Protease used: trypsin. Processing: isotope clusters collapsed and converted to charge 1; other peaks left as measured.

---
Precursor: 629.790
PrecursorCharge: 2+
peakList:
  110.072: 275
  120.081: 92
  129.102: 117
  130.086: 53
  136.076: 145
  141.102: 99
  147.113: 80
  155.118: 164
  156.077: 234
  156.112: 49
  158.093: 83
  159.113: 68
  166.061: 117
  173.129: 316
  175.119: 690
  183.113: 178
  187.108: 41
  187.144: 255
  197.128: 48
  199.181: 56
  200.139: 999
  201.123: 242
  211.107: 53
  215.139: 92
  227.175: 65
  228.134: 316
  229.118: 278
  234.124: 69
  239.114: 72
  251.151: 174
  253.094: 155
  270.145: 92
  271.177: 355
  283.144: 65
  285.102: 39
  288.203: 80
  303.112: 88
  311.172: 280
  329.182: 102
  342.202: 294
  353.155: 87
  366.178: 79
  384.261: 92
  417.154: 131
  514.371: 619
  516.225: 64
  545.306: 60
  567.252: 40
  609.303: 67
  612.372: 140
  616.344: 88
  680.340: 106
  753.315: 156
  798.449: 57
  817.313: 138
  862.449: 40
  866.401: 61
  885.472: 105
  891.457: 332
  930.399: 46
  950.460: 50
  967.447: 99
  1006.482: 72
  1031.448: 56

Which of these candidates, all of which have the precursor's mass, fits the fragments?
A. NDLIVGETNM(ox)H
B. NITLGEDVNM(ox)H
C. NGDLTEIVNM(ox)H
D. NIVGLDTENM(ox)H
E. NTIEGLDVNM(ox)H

NITLGEDVNM(ox)H, listed as B. Matched b and y fragment ions: 3 for A, 9 for B, 4 for C, 6 for D and 6 for E.

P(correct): 99%
Fragment assignments:
110.07: immonium H
156.08: y(1)
200.14: a(2)
211.11: b(2)-NH3
228.13: b(2)
239.11: y(2)-CH4SO
285.10: y(2)-H2O
303.11: y(2)
311.17: b(3)-H2O
329.18: b(3)
353.16: y(3)-CH4SO
417.15: y(3)
516.23: y(4)
567.25: y(5)-CH4SO
753.32: y(7)-CH4SO
817.31: y(7)
866.40: y(8)-CH4SO
930.40: y(8)
967.45: y(9)-CH4SO
1031.45: y(9)